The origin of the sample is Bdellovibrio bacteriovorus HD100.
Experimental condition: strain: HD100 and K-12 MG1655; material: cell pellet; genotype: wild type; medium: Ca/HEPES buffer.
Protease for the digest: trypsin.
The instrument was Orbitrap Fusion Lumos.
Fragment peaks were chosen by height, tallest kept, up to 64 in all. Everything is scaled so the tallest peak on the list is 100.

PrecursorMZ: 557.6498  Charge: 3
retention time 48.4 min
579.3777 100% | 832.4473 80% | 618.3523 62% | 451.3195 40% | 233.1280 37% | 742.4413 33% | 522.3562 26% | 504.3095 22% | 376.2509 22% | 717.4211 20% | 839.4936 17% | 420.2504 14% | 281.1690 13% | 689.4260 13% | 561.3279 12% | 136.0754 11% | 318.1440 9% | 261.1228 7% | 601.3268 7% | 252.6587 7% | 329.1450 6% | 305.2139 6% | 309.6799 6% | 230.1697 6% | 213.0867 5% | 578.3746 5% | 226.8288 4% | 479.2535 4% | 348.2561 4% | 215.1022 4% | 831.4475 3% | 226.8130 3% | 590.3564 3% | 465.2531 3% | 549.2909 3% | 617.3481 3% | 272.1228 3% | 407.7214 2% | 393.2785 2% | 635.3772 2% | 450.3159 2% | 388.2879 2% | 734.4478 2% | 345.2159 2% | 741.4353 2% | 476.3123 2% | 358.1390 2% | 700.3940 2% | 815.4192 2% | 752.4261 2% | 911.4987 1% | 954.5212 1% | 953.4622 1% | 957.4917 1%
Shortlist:
  (tmtpro)-AQGGVDPYGAK(tmtpro) (prob. 99%)
Chemical formula: C62[13C]14H121N15[15N]4O22 | Theoretical neutral mass: 1669.9285 Da | Precursor mass error: -0.5 ppm | Protein: General secretion pathway protein D (gspD, Q6MMM9) | Location: 729-739 | Precursor neutral mass: 1669.928 Da | Residues the ladder does not order: none
Fragment assignments:
ion	m/z
y1	451.3195
y2	522.3562
y3	579.3777
y4	742.4413
y5	839.4936
y5^2+	420.2504
y6	954.5212
b1	376.2509
b2	504.3095
b3	561.3279
b4	618.3523
b5	717.4211
b6	832.4473
b4-NH3	601.3268
b5-NH3	700.3940
b6-NH3	815.4192
a1	348.2561
a2	476.3123
a4	590.3564
a5	689.4260
int DP	213.0867
int VD	215.1022
int PY-CO	233.1280
int PY	261.1228
int GVD	272.1228
int PYG	318.1440
int GGVD	329.1450
immonium Y	136.0754
tag ion	305.2139